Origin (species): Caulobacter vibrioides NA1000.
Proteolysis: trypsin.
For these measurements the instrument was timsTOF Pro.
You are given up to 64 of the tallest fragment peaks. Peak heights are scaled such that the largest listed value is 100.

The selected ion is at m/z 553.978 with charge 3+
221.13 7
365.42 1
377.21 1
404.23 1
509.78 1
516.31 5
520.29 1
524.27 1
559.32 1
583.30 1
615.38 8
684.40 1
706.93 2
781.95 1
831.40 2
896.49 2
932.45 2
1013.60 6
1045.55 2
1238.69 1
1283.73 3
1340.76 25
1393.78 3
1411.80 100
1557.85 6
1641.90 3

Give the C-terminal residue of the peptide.
The residue is arginine (R).

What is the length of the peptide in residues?
Its length is 15 residues.

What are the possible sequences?
1. TFAGNRPSTLVLLDR	99%

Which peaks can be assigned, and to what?
  516.31 y4
  615.38 y5
  1013.60 y9
  1283.73 y11
  1340.76 y12
  1411.80 y13
  831.40 b8
  932.45 b9
  1045.55 b10
  1393.78 y13-H2O
  221.13 a2

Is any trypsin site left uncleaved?
No, none.

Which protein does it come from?
Glucose-6-phosphate isomerase (pgi, B8GY92), residues 456 to 470.